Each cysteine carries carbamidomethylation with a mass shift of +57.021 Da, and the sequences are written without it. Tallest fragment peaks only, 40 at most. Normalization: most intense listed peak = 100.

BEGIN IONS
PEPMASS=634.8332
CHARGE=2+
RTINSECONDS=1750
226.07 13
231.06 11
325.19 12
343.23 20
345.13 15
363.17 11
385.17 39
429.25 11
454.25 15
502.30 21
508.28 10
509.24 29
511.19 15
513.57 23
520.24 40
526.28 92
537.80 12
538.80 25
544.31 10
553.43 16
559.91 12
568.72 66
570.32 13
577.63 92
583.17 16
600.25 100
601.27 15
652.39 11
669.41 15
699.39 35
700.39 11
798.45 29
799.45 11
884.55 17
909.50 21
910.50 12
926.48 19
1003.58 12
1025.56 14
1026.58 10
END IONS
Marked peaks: [(226.07, "b2-18"), (231.06, "y2-17"), (325.19, "b3-18"), (343.23, "b3"), (385.17, "y3"), (454.25, "b4-17"), (513.57, "y9^2"), (570.32, "b5"), (577.63, "y10^2"), (600.25, "y5"), (601.27, "y5 13C"), (652.39, "b6-17"), (669.41, "b6"), (699.39, "y6"), (700.39, "y6 13C"), (798.45, "y7"), (799.45, "y7 13C"), (884.55, "b8"), (909.50, "y8-17"), (910.50, "y8-17 13C"), (926.48, "y8"), (1003.58, "b9-18"), (1025.56, "y9"), (1026.58, "y9 13C")]
Possible sequences:
- DKVQVVSKHND, probability 0.99
Modified residues: none
Elemental formula: C53H89N17O19
Calculated monoisotopic mass: 1267.6521 Da
Error: -0.2 ppm
Matched intensity: 59%
Backbone bonds with an ion: 7 of 10
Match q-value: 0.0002
Organism: Schizosaccharomyces pombe
Residues the ladder does not order: S7-K8, H9-D11

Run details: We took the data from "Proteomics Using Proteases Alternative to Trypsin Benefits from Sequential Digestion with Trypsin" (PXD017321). The sample was taken from Schizosaccharomyces pombe OY26. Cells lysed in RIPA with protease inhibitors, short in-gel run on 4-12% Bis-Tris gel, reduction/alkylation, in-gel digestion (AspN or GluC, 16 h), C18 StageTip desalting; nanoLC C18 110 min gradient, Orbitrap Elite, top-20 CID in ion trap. Conditions of this sample: strain: oy26; material: whole cell lysate; extract: in-gel digest with AspN. Cleavage enzyme: Asp-N. Peptides were fragmented with CID and the spectra were recorded on LTQ Orbitrap Elite. Expect fragment mass errors of up to 0.5 m/z.